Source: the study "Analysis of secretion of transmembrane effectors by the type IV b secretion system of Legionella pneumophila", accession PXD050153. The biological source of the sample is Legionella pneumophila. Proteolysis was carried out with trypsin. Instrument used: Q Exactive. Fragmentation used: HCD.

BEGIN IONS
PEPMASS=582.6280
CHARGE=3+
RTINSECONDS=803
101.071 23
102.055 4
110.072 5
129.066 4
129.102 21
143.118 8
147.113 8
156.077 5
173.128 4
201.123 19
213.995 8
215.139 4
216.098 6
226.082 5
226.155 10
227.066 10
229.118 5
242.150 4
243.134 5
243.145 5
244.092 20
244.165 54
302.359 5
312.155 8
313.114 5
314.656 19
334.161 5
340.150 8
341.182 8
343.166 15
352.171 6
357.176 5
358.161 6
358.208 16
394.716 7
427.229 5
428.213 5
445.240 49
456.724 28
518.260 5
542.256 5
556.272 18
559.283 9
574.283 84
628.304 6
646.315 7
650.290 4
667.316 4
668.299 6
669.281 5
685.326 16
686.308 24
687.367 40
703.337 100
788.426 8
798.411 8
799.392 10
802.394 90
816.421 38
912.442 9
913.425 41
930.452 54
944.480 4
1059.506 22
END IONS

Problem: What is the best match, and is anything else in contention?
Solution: KNTTNSGIQDIESNPK
Assignment confidence: almost certain

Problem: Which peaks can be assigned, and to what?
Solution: immonium Q at 101.071 | immonium E at 102.055 | y1-H2O at 129.102 | y1 at 147.113 | internal-DI-CO at 201.123 | internal-IE-CO at 215.139 | internal-NT at 216.098 | y2-H2O at 226.155 | internal-DI at 229.118 | internal-IQ at 242.150 | internal-IE at 243.134 | b2 at 243.145 | internal-QD at 244.092 | y2 at 244.165 | b6-H2O++ at 314.656 | internal-DIE-H2O at 340.150 | y3-NH3 at 341.182 | b7-H2O++ at 343.166 | b7++ at 352.171 | internal-IQD at 357.176 | internal-DIE at 358.161 | y3 at 358.208 | b4-H2O at 427.229 | b4-NH3 at 428.213 | b4 at 445.240 | y8-H2O++ at 456.724 | b5-NH3 at 542.256 | y5-H2O at 556.272 | b5 at 559.283 | y5 at 574.283 | b6-H2O at 628.304 | b6 at 646.315 | b7-H2O at 685.326 | b7-NH3 at 686.308 | y6 at 687.367 | b7 at 703.337 | a8 at 788.426 | b8-H2O at 798.411 | b8-NH3 at 799.392 | y7 at 802.394 | b8 at 816.421 | y8-H2O at 912.442 | y8-NH3 at 913.425 | y8 at 930.452 | b9 at 944.480 | b10 at 1059.506

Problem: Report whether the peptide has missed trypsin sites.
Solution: 1 left uncut: after K1.

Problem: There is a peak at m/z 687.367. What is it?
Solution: That peak, m/z 687.367, is y6: the last 6 residues (IESNPK), charge 1+.

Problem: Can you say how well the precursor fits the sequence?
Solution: The deviation from the calculated m/z of 582.6270 is +1.7 ppm.

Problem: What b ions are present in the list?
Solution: b2, b4, b5, b6, b7, b8, b9 and b10.